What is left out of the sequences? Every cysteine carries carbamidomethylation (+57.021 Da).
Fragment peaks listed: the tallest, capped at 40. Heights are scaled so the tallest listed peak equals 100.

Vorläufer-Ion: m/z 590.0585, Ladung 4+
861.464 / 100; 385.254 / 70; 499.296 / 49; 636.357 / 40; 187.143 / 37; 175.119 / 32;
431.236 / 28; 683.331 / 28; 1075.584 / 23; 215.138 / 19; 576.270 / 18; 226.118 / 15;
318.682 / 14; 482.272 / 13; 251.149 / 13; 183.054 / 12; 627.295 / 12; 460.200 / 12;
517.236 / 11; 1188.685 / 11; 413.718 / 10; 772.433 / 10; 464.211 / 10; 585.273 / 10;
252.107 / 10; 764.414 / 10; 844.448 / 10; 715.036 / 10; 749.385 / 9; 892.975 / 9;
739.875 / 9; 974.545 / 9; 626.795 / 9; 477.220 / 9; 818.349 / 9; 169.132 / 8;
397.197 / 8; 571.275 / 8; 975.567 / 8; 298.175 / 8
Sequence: LTTQEHGQHHLTIPQHNPLR (prob. 99%)
Chemical formula: C102H161N35O30 | Theoretical neutral mass: 2356.2149 Da | Backbone bonds with an ion: 11 of 19 | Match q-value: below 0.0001 | Organism: Nitrospira moscoviensis | Observed mass: 2356.205 Da
Annotation: 861.46 = y7; 385.25 = y3; 499.30 = y4; 636.36 = y5; 187.14 = a2; 175.12 = y1; 431.24 = y7++; 683.33 = b12-H2O++; 1075.58 = y9; 215.14 = b2; 576.27 = b10-H2O++; 226.12 = PQ internal; 318.68 = y5++; 482.27 = y4-NH3; 251.15 = HL internal; 460.20 = TTQE internal; 1188.69 = y10; 585.27 = b10++; 252.11 = HN internal; 764.41 = y6; 844.45 = y7-NH3; 715.04 = y18+++; 892.98 = y15++; 739.88 = b13-H2O++; 974.55 = y8; 477.22 = PQHN internal; 298.18 = b3-H2O

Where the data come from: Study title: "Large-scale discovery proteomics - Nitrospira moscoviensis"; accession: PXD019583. The material is from Nitrospira moscoviensis. Conditions of this sample: run type: fraction series; strain: M-1; genome: NZ_CP011801.1; material: cells; medium: NOB mineral salts medium with nitrite; setting: membrane bioreactor, steady state; extract: soluble protein fraction, high pH reversed-phase fractionated; fraction: high pH fraction 6. Digestion enzyme: trypsin. Instrument: Q Exactive.